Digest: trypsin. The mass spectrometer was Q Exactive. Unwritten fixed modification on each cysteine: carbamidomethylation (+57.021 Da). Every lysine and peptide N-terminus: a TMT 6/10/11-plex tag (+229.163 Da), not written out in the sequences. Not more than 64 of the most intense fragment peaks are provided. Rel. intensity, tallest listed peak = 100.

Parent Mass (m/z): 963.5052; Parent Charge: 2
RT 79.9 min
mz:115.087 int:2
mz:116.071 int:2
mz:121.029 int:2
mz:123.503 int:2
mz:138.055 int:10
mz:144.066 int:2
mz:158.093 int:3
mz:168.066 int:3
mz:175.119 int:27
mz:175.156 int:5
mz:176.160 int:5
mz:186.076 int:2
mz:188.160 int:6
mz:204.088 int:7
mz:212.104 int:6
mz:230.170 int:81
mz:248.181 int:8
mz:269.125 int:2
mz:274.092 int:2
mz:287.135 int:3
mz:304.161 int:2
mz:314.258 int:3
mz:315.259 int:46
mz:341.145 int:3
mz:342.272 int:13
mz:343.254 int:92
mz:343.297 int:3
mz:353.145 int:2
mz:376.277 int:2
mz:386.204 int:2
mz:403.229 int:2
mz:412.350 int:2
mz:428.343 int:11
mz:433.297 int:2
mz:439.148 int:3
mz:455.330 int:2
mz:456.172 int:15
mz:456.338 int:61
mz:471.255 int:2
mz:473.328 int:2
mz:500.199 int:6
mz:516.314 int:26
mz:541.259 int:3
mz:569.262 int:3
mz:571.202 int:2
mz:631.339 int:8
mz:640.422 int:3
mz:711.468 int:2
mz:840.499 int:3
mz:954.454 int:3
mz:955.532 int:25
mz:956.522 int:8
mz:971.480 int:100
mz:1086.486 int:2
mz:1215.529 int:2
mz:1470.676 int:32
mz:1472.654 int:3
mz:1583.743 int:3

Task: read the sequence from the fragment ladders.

Precursor record: m/z 963.5052 | charge 2+ | neutral mass 1924.996 Da.

y series | from C-terminus | start H2O + H+ (19.018):
y1 175.119: +156.101 = R
y2 304.161: +129.042 = E
y3 403.229: +99.068 = V
y4 516.314: +113.085 = L/I
y5 631.339: +115.025 = D
y ion 971.480: +340.141 = an unread stretch
y ion 1470.676: +499.196 = an unread stretch
y ion 1583.743: +113.067 = L/I
Between the last y ion and the whole peptide (MH+): 342.26 = L/I with the terminal +229.16

The b ladder begins at 1.007 (a proton) and is read from the N-terminus:
b1 343.254: +342.247 = L/I with the terminal +229.16
b2 456.338: +113.084 = L/I
b4 640.422: +184.084 = a mass that would fit P + S
b5 711.468: +71.046 = A
b6 840.499: +129.031 = E
b7 955.532: +115.033 = D

That gives LL{184.084}AED{340.141}DLVER; these steps do not settle the rest. L is written for L/I.

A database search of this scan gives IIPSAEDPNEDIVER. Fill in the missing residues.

- PS: calculated 184.085, observed 184.084
- PNE: calculated 340.138, observed 340.141
Its calculated mass is 1924.994 Da, and the precursor gives 1924.996.

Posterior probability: 99%
Interpreted peaks: y1 +R (175.119), y2 +E (304.161), y3 +V (403.229), y4 +I (516.314), y5 +D (631.339), y8 +PNE (971.480), y10 +ED (1215.529), y13 +PSA (1470.676), y14 +I (1583.743), b1 +I (343.254), b2 +I (456.338), b4 +PS (640.422), b5 +A (711.468), b6 +E (840.499), b7 +D (955.532), y1-NH3 (158.093), y2-NH3 (287.135), y3-NH3 (386.204), y8-NH3 (954.454), a1 (315.259), a2 (428.343), internal PN (212.104), internal PNE (341.145), internal EDPN (456.172), internal PSAED (500.199), whole tag (230.170)